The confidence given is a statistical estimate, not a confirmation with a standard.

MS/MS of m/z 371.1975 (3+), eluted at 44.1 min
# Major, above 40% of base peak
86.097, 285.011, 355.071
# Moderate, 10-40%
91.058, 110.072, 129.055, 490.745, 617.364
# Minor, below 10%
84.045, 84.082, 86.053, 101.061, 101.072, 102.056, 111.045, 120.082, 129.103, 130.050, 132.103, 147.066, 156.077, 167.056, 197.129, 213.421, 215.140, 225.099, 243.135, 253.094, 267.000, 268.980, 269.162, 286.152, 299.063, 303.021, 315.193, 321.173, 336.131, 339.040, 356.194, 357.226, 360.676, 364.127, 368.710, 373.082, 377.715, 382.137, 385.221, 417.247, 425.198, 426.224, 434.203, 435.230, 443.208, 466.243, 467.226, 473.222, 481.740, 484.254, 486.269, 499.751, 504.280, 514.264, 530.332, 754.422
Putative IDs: {"IEDHSIREL": 0.99}
Mods: none
Precursor error: +3.4 ppm
Backbone bonds with an ion: 8 of 8
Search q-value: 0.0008
Protein's organism: Homo sapiens
Observed mass: 1110.571 Da
Order not fixed by the main ion series: none
Peak annotations: 84.045 immonium E-H2O | 86.097 immonium L/I | 102.056 immonium E | 110.072 immonium H | 132.103 y1 | 215.140 a2 | 243.135 b2 | 357.226 SIR internal | 364.127 EDH-H2O internal | 368.710 y6-H2O++ | 377.715 y6++ | 382.137 EDH internal | 417.247 y3 | 426.224 b7++ | 435.230 y7++ | 481.740 b8-H2O++ | 486.269 SIRE internal | 490.745 b8++ | 499.751 y8++ | 530.332 y4 | 617.364 y5 | 754.422 y6

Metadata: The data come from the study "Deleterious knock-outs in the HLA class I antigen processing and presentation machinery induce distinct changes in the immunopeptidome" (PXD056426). Biological source: Homo sapiens. Sample conditions: strain: HAP1; material: cultured cells; extract: HLA class I immunopeptides (W6/32 immunoprecipitation). Protease treatment was omitted before the peptides were measured. Fragmentation: HCD; instrument: Q Exactive HF.